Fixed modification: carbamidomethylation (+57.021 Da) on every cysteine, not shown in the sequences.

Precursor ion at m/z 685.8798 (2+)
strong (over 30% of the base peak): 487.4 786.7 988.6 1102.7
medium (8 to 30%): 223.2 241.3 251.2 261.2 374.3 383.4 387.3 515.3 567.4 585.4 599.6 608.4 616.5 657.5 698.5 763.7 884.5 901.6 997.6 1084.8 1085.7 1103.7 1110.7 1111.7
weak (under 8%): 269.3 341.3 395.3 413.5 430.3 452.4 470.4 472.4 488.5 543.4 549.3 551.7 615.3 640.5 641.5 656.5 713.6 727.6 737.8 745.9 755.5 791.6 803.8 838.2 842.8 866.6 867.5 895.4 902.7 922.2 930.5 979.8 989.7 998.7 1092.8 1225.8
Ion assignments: y2 261.2 | y3 374.3 | y4 487.4 | y5 616.5 | y7 786.7 | y8 901.6 | y9 988.6 | y10 1102.7 | y11(2+) 608.4 | b2 269.3 | b3 383.4 | b5 585.4 | b6 698.5 | b7 755.5 | b8 884.5 | b9 997.6 | b10 1110.7 | y6-NH3 656.5 | y10-H2O 1084.8 | y10-NH3 1085.7 | b2-H2O 251.2 | b4-H2O 452.4 | b5-H2O 567.4 | b8-H2O 866.6 | a2 241.3 | y11-H2O(2+) or y5-NH3 599.6 | y4 13C 488.5 | y8 13C 902.7 | y9 13C 989.7 | b9 13C 998.7 | y10 13C 1103.7 | b10 13C 1111.7
Possible sequences:
1. (ac)-LLNSDLGELINK: 0.85
2. something unlisted: 0.15
Calculated monoisotopic mass: 1369.7453 Da | Mass error: -0.2 ppm | Intensity explained: 76% | Bond coverage: 10 of 11 | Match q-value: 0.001 | Protein's organism: Homo sapiens | Stretches of unproven order: N11-K12

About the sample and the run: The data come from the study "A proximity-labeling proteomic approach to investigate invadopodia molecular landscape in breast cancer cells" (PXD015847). The material is from Homo sapiens. Protein cleavage by trypsin. Acquisition instrument: LTQ Orbitrap Velos. MS2 resolution: low (0.5 m/z tolerance).